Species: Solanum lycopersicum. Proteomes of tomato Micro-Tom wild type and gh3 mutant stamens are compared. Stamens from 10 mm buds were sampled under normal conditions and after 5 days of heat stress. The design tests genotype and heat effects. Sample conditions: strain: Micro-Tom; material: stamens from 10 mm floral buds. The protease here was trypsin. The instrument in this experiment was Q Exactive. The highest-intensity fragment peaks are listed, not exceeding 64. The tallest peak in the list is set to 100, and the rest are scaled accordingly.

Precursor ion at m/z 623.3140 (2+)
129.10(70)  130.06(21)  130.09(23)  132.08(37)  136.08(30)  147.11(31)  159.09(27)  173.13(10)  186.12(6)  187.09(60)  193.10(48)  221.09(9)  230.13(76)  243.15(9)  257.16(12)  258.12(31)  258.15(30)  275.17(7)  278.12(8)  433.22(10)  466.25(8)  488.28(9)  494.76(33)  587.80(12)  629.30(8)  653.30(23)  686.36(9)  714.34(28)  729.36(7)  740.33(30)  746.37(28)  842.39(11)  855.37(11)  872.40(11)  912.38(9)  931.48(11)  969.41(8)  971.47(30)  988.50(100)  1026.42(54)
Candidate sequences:
1. AWGGKEENVQK, 99%
Monoisotopic mass: 1244.6149 Da
Precursor mass error: -1.2 ppm
Cleavages seen: 9 of 10
Observed mass: 1244.613 Da
Residues the ladder does not order: G4-K5
Assigned peaks: 147.11: y1, 275.17: y2, 488.28: y4, 746.37: y6, 931.48: y8, 466.25: y8++, 988.50: y9, 494.76: y9++, 587.80: y10++, 258.12: b2, 629.30: b6, 872.40: b8, 971.47: b9, 129.10: y1-H2O, 130.09: y1-NH3, 257.16: y2-H2O, 258.15: y2-NH3, 740.33: b7-H2O, 855.37: b8-NH3, 230.13: a2, 186.12: int GK, 243.15: int GGK, 159.09: imm. W
Another precursor seems to contribute: GYGGGDSGYGGGSR [z=2] - 221.09: b2, 278.12: b3, 433.22: y5, 653.30: y7, 912.38: y10, 969.41: y11, 1026.42: y12